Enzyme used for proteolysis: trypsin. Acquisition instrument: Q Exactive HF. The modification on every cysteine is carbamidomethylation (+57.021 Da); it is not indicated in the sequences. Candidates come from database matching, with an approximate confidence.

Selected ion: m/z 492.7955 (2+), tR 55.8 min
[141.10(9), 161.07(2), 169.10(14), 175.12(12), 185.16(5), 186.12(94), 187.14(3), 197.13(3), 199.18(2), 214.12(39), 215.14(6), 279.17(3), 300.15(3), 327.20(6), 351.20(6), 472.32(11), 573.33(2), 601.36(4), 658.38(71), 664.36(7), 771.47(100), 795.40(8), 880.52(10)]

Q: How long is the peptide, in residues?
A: 9 residues in total.

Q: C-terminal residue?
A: Arginine [R].

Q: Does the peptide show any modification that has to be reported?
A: Yep: deamidation on Q5.

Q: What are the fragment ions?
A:
mz,ion
175.12,y1 +R
472.32,y4 +ILA
601.36,y5 +Q(deam)
658.38,y6 +G
771.47,y7 +I
214.12,b2 +NV
327.20,b3 +I
186.12,a2
300.15,int(IGQ(deam))

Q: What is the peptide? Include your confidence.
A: NVIGQ(deam)ILAR
Certainty: very strong, 99%
Runners-up: none in contention

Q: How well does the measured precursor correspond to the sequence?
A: Using the theoretical m/z of 492.7955, one obtains an error of +0.1 ppm.